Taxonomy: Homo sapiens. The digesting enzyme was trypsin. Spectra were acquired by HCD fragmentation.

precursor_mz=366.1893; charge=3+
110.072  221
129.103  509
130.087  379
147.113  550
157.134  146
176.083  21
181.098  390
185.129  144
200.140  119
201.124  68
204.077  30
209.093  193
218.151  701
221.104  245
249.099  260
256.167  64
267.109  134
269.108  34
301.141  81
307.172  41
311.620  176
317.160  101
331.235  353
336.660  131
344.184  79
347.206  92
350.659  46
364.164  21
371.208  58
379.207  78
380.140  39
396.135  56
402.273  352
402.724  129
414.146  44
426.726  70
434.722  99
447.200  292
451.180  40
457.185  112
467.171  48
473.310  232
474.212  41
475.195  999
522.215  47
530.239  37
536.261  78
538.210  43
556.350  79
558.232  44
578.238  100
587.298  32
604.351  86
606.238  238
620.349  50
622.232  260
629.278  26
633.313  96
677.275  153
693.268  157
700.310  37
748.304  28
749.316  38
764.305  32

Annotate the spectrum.
475.20	b4-H2O
218.15	y2
147.11	y1
129.10	y1-H2O
130.09	y1-NH3
331.24	y3
402.27	y4
249.10	internal EH-H2O
606.24	b5-H2O
473.31	y5
110.07	immonium H
209.09	b2-H2O
677.28	b6-H2O
157.13	internal AL-CO
185.13	internal AL
267.11	internal EH
200.14	y2-H2O
604.35	y6
426.73	y8-H2O²⁺
201.12	y2-NH3
256.17	internal AAL
371.21	y7²⁺
269.11	internal HM
748.30	b7-H2O
364.16	internal PEH

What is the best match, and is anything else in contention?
{"EPEHMAALAK": "99%"}

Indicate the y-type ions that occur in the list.
y1, y2, y3, y4, y5, y6 and y7.